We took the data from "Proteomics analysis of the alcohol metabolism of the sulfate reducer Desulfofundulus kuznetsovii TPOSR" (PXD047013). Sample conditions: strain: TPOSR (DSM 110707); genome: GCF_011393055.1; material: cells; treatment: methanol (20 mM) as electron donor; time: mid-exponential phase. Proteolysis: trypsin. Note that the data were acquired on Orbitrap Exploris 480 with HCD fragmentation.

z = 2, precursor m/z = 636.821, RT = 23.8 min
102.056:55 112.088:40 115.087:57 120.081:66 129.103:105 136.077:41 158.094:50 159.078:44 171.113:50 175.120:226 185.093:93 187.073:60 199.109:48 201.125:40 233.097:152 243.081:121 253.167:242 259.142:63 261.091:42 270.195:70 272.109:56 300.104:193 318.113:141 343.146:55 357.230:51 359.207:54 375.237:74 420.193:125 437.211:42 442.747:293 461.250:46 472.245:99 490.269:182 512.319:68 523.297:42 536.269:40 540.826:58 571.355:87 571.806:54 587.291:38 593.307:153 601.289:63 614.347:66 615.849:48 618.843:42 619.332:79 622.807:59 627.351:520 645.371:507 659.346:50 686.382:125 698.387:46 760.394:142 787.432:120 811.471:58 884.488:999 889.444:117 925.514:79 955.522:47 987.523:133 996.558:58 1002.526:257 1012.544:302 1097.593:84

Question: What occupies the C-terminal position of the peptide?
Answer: It is arginine (R).

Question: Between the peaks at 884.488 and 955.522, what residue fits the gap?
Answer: The observed gap, 71.034, agrees with the residue mass of alanine (A), 71.037.

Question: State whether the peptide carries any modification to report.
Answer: No modification to report.

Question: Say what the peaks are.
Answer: 175.120 [y1 +R], 359.207 [y3 +SP], 571.355 [y5 +VL], 686.382 [y6 +D], 787.432 [y7 +T], 884.488 [y8 +P], 442.747 [y8++], 955.522 [y9 +A], 1012.544 [y10 +G], 261.091 [b2 +EM], 318.113 [b3 +G], 158.094 [y1-NH3], 243.081 [b2-H2O], 300.104 [b3-H2O], 102.056 [a1], 233.097 [a2], 112.088 [Imm-R-NH3]

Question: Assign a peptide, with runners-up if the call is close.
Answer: EMGAPTDVLSPR - 0.99
Probably co-isolated: LRIEDALNATR/2 at m/z 636.36, with 270.195 [b2], 461.250 [y4], 512.319 [b4], 627.351 [b5], 645.371 [y6], 698.387 [b6], 760.394 [y7], 811.471 [b7], 889.444 [y8], 925.514 [b8], 1002.526 [y9], 1097.593 [b10]